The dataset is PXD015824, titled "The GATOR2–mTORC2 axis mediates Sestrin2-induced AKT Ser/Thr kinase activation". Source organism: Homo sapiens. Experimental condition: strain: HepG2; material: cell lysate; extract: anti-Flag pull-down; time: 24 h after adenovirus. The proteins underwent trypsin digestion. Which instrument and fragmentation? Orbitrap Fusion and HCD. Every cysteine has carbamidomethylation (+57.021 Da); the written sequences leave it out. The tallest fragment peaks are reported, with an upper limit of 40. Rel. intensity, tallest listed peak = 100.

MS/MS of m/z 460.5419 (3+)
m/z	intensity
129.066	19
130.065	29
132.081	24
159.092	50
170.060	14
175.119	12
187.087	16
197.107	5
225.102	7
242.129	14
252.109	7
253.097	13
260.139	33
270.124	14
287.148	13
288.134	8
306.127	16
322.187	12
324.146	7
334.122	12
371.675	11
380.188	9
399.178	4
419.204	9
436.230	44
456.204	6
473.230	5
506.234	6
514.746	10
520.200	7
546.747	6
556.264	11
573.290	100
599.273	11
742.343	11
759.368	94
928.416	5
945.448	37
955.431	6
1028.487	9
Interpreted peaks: 175.119 y1, 322.187 y2, 436.230 y3, 573.290 y4, 287.148 y4²⁺, 759.368 y5, 380.188 y5²⁺, 945.448 y6, 473.230 y6²⁺, 546.747 y7²⁺, 288.134 b2, 419.204 y3-NH3, 556.264 y4-NH3, 742.343 y5-NH3, 371.675 y5-NH3²⁺, 928.416 y6-NH3, 1028.487 y7-CH4SO, 514.746 y7-CH4SO²⁺, 270.124 b2-H2O, 260.139 a2, 252.109 internal HN, 306.127 internal WM[Oxidation]-CO, 324.146 internal WH, 334.122 internal WM[Oxidation], 399.178 internal HNF, 520.200 internal WM[Oxidation]W, 159.092 imm(W)
Candidate: TWM[Oxidation]WWHNFR, probability 98%
Modified residues: oxidation on M3
Molecular formula: C67H82N18O13S
Calculated monoisotopic mass: 1378.6029 Da
Cleavages seen: 7 of 8
Residues whose order the peaks leave open: T1-W2